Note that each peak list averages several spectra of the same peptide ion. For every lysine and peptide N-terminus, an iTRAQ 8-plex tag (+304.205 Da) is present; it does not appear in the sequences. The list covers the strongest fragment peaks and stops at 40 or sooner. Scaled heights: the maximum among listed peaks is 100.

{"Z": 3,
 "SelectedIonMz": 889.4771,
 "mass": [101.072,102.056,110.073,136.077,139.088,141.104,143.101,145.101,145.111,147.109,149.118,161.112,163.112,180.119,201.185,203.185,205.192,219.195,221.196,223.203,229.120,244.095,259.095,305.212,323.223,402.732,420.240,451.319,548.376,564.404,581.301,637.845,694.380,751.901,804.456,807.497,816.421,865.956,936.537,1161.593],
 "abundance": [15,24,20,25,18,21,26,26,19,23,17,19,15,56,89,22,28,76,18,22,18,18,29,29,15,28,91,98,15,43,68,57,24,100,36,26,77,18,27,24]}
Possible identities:
1. DIRDPMELLDEVENELK | 99%
Elemental formula: C101[13C]14H192N28[15N]2O39S
Calculated mass: 2665.4094 Da
Explained intensity: 57%
Protein: Peptide chain release factor RF3 (prfC, P0A7I4)
Organism: Escherichia coli
Order not shown by the fragments: I2-D4, P5-E7, N14-E15
Labelled peaks: 451.319 [y1], 564.404 [y2], 807.497 [y4], 936.537 [y5], 420.240 [b1], 804.456 [b4], 402.732 [b4(2+)], 1161.593 [b7], 581.301 [b7(2+)], 637.845 [b8(2+)], 694.380 [b9(2+)], 751.901 [b10(2+)], 816.421 [b11(2+)], 865.956 [b12(2+)], 229.120 [int LD], 244.095 [int EN], 102.056 [imm. E], 305.212 [tag ion]

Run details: Biological source: Escherichia coli. Frag. method: HCD.